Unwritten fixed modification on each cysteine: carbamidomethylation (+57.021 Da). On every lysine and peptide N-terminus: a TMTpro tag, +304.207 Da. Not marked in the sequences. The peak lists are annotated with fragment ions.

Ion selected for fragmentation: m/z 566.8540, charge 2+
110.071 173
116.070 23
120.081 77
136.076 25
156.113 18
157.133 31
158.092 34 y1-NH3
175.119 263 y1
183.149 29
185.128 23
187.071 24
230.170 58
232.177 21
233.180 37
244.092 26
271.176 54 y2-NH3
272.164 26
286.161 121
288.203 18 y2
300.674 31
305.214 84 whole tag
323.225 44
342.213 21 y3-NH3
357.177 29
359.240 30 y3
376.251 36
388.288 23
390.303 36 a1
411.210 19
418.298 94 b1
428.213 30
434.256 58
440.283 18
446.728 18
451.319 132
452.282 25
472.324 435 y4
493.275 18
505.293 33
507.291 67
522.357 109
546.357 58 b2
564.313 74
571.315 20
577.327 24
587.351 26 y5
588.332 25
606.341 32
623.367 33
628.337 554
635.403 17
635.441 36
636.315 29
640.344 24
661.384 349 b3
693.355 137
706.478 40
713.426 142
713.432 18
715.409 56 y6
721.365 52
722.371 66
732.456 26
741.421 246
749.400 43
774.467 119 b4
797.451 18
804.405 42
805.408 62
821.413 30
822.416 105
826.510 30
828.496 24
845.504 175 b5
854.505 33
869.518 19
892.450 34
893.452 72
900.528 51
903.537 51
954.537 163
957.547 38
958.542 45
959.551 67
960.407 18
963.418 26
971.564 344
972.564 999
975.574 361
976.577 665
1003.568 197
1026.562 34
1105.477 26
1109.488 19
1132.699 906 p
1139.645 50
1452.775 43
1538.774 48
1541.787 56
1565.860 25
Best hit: IQDLAIR (99%)
PTMs: only the fixed ones
Theoretical neutral mass: 1131.6936 Da
Intensity explained: 29%
Bond coverage: 6 of 6
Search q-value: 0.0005
Protein's organism: Rattus norvegicus

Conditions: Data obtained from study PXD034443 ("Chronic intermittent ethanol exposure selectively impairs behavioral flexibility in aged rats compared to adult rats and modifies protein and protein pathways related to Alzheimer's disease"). The sample derives from Rattus norvegicus. Conditions of this sample: material: hippocampus; time: aged (70 weeks old at start); tmt mix: ethanol gavage and water gavage rats; fraction: 17. The sample was digested using trypsin. Instrument = Q Exactive HF.